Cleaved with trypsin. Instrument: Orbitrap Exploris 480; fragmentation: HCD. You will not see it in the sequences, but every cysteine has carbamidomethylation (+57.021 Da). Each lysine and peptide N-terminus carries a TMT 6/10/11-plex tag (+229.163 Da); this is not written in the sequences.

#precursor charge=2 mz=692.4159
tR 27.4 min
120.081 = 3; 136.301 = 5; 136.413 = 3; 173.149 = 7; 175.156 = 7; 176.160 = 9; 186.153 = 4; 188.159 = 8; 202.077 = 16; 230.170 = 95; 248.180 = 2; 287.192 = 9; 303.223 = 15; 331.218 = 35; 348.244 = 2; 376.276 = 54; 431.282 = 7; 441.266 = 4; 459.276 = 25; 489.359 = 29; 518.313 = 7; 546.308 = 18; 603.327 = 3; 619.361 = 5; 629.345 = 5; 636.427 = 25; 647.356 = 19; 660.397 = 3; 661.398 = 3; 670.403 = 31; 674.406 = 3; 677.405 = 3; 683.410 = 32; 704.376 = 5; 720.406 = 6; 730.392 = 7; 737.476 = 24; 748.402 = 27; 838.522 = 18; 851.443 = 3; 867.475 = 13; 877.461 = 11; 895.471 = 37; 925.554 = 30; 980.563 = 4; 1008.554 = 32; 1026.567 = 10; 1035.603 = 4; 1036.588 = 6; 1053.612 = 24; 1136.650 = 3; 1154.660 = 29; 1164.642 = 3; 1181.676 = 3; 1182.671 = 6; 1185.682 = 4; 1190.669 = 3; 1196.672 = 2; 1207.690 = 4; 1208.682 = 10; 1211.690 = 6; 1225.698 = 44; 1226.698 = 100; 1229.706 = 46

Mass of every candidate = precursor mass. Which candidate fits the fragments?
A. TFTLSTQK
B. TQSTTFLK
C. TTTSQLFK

(B)

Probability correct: 99%
Annotated peaks:
imm(F)	120.081
cleaved tag	230.170
a1+	303.223
b1+	331.218
y1+	376.276
a2+	431.282
b2-H2O+	441.266
b2+	459.276
y2+	489.359
a3+	518.313
b3+	546.308
a4+	619.361
b4-H2O+	629.345
y3+	636.427
b4+	647.356
prec-H2O++	683.410
a5+	720.406
b5-H2O+	730.392
y4+	737.476
b5+	748.402
y5+	838.522
a6+	867.475
b6-H2O+	877.461
b6+	895.471
y6+	925.554
a7+	980.563
b7+	1008.554
y7-H2O+	1035.603
y7-NH3+	1036.588
y7+	1053.612